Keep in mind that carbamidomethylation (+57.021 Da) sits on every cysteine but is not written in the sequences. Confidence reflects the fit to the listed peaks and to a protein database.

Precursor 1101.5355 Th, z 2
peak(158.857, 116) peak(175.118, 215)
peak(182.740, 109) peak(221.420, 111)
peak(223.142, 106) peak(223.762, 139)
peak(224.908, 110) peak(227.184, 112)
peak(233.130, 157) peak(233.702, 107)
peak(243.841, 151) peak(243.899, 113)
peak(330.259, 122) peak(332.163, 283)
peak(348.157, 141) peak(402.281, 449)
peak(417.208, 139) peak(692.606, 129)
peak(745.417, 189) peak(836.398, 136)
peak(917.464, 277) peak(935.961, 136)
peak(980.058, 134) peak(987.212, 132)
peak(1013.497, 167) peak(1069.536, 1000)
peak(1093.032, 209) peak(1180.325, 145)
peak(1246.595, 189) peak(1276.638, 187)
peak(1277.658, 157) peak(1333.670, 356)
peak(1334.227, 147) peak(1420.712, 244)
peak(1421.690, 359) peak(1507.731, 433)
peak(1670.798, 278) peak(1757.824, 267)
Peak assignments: 175.118 y1+ +R, 402.281 y3+ +KV, 745.417 y6+ +EVD, 917.464 y8+ +GD, 1276.638 y12+, 1333.670 y13+ +G, 1420.712 y14+ +S, 1507.731 y15+ +S, 1670.798 y16+ +Y, 1757.824 y17+ +S, 935.961 y18++ +L, 332.163 b3+ +IAM(+15.99), 1069.536 parent-CH4SO++, 1093.032 parent-NH3++, 348.157 int M(+15.99)LS
Proposed peptide: IAM(+15.99)LSYSSGSSGKGDEVDKVR
Reliability: confident
PTMs: oxidation on M3 | Elemental formula: C91H152N26O35S | Error: -3.2 ppm | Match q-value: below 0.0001 | From protein: Phosphate acetyltransferase (Fjoh_3529, A5FE25) | Position in protein: 570-590 | Measured neutral mass: 2201.056 Da | Order taken from the database: I1-M3, S10-K13, G14-D15, E16-D18, K19-V20

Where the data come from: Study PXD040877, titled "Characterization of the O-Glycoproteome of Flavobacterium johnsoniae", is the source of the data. Sample: Flavobacterium johnsoniae UW101. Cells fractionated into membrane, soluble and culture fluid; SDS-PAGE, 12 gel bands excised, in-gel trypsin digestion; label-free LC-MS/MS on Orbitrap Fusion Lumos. Experimental condition: strain: UW101; extract: SDS-PAGE gel bands, trypsin digest. Proteolysis: trypsin. Data were collected on Orbitrap Fusion Lumos.